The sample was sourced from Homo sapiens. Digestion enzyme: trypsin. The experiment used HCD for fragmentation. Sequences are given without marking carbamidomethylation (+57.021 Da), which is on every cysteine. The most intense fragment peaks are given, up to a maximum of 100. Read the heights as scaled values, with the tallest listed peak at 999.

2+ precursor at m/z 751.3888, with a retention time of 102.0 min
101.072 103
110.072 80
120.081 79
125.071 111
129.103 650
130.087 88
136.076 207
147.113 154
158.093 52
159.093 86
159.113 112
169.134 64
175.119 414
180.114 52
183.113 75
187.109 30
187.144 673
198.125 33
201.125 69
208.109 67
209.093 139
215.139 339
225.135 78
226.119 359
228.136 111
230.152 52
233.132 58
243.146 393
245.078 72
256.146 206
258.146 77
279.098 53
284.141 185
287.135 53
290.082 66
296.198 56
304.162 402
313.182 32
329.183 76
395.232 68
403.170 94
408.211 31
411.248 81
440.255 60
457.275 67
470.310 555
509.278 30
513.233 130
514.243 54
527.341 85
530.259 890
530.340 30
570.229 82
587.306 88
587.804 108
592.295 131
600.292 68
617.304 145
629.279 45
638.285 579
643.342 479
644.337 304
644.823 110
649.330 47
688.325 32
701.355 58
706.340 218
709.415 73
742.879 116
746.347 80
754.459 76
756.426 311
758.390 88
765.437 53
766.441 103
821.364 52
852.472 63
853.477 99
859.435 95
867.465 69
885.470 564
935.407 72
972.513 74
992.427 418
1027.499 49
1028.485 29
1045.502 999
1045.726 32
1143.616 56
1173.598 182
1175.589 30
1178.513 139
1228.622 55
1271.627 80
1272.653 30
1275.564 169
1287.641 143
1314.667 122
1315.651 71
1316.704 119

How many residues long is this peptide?
12 amino acid residues.

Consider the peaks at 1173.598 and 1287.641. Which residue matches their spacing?
The spacing comes out at 114.043. That corresponds to asparagine (N), residue mass 114.043.

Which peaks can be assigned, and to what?
175.119 -> y1 +R, 304.162 -> y2 +E, 530.259 -> y4 +PE, 643.342 -> y5 +L, 756.426 -> y6 +I, 885.470 -> y7 +E, 1045.502 -> y8 +C, 1173.598 -> y9 +K, 587.306 -> y9++, 1287.641 -> y10 +N, 215.139 -> b2 +TL, 329.183 -> b3 +N, 457.275 -> b4 +K, 617.304 -> b5 +C, 746.347 -> b6 +E, 859.435 -> b7 +I, 972.513 -> b8 +L, 158.093 -> y1-NH3, 287.135 -> y2-NH3, 513.233 -> y4-NH3, 867.465 -> y7-H2O, 1027.499 -> y8-H2O, 1028.485 -> y8-NH3, 514.243 -> y8-H2O++, 440.255 -> b4-NH3, 187.144 -> a2, 742.879 -> precursor-NH3++, 243.146 -> internal NK, 290.082 -> internal CE, 587.804 -> y9++ 13C

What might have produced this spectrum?
TLNKCEILPEER
Confidence in the match: 99%
Likely interfering peptide: GAVPWGNDGGPSSSSK (2+, m/z 751.85): 147.113 -> y1, 228.136 -> b3, 408.211 -> y4, 592.295 -> y6, 706.340 -> y8, 821.364 -> y9, 935.407 -> y10, 992.427 -> y11, 1178.513 -> y12, 1275.564 -> y13